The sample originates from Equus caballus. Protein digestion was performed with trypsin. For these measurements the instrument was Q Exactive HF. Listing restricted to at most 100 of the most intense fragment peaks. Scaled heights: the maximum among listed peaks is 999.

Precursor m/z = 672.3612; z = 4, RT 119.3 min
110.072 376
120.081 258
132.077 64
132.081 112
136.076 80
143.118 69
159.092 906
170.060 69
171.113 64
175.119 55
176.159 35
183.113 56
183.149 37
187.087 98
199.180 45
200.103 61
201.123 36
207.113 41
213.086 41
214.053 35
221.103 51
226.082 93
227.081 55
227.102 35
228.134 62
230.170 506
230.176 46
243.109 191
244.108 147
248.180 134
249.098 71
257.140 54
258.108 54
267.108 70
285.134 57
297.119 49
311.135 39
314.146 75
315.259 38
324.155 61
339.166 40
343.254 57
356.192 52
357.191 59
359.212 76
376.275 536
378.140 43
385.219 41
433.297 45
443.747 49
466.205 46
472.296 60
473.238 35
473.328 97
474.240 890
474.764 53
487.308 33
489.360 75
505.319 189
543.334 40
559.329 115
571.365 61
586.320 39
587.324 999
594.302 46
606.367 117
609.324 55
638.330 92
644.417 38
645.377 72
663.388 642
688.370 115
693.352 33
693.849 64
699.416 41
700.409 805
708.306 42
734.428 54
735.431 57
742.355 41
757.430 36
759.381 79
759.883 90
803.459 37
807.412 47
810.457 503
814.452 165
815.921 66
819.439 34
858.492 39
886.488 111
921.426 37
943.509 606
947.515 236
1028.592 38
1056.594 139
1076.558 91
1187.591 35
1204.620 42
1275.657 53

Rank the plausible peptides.
[+229.1629]-EDLIWGLLNQAQEHFGTEK[+229.1629]
Reliability: 0.99

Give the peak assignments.
Imm-H	110.072
Imm-F	120.081
GL-CO internal	143.118
Imm-W	159.092
GL internal	171.113
QA internal	200.103
LN internal	228.134
tag ion	230.170
NQ internal	243.109
WG internal	244.108
EH-H2O internal	249.098
HF-CO internal	257.140
QE internal	258.108
EH internal	267.108
HF internal	285.134
NQA internal	314.146
LNQ internal	356.192
IWG internal	357.191
b1	359.212
y1	376.275
AQEH internal	466.205
b2	474.240
y2-H2O	487.308
y2	505.319
a3	559.329
b3	587.324
y8-NH3^2	594.302
y3	606.367
y9^2	638.330
y4-H2O	645.377
y4	663.388
y10-H2O^2	693.352
y10-NH3^2	693.849
b4	700.409
y11^2	759.381
y11^2+i	759.883
y12-NH3^2	807.412
y5	810.457
y12^2	815.921
a5	858.492
b5	886.488
b6	943.509
y6	947.515
a7	1028.592
b7	1056.594
y7	1076.558
y8-NH3	1187.591
y8	1204.620
y9	1275.657